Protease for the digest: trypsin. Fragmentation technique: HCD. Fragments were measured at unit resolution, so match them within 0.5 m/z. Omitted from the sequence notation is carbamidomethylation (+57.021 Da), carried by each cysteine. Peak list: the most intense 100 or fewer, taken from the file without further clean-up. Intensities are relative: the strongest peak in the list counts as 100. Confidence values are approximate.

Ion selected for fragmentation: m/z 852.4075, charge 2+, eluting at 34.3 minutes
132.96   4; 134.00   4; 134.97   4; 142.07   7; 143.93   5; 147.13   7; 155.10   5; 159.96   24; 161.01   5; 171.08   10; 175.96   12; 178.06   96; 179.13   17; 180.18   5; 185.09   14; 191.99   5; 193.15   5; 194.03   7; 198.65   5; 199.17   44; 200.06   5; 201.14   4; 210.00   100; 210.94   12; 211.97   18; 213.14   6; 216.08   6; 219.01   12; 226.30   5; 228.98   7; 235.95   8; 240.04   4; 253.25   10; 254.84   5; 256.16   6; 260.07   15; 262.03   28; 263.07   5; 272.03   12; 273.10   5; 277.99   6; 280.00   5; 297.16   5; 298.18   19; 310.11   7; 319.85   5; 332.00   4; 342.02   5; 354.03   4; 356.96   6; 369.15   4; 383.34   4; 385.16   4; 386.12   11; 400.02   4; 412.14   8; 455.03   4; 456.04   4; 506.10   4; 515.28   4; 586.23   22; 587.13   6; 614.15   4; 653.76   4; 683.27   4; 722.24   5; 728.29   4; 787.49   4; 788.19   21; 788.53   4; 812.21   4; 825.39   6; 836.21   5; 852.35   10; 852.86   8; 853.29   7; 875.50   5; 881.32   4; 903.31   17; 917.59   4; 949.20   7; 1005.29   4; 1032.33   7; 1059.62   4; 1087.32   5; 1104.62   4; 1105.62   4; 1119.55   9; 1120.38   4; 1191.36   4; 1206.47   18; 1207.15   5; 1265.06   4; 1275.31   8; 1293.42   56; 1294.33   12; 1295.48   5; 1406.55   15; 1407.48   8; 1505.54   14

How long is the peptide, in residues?
Number of residues: 16.

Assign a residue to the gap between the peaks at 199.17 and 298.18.
The gap amounts to 99.01; the matching residue is valine (V) at residue mass 99.07.

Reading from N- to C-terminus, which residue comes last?
R = arginine.

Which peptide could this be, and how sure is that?
1) VVVISSSEDSDAENPR	99%

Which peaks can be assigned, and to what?
171.08 [a2], 199.17 [b2], 272.03 [y2], 298.18 [b3], 369.15 [y3-NH3], 386.12 [y3], 515.28 [y4], 586.23 [y5], 587.13 [y5 13C], 683.27 [y6-H2O], 788.19 [y7], 903.31 [y8], 1032.33 [y9], 1119.55 [y10], 1120.38 [y10 13C], 1206.47 [y11], 1293.42 [y12], 1294.33 [y12 13C], 1406.55 [y13], 1407.48 [y13 13C], 1505.54 [y14]

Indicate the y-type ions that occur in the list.
y2, y3, y4, y5, y7, y8, y9, y10, y11, y12, y13 and y14.

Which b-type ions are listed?
b2 and b3.